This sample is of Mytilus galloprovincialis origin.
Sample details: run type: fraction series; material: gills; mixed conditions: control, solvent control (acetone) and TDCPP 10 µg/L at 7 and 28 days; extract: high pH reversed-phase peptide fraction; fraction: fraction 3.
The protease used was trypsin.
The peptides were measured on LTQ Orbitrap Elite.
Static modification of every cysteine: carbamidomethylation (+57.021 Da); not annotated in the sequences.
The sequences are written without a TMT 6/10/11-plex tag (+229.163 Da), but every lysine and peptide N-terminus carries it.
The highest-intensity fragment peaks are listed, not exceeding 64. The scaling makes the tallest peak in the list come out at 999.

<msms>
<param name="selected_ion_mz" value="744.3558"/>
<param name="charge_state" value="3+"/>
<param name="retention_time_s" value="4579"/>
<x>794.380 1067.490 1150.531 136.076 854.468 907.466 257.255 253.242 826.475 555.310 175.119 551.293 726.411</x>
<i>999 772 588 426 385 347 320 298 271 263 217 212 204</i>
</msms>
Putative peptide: RGEPGQYM[Oxidation]CINENVYR, 90%
Elemental formula: C91[13C]4H148N27[15N]O30S2
Matched intensity: 88%
Bonds covered: 7 of 15
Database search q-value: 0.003
Organism: Mytilus galloprovincialis
Peak annotations:
* 794.380 = y6
* 1067.490 = y8
* 1150.531 = y9-CH4SO
* 136.076 = Y immonium
* 854.468 = b6
* 907.466 = y7
* 826.475 = a6
* 555.310 = b3-NH3
* 175.119 = y1
* 551.293 = y4
* 726.411 = b5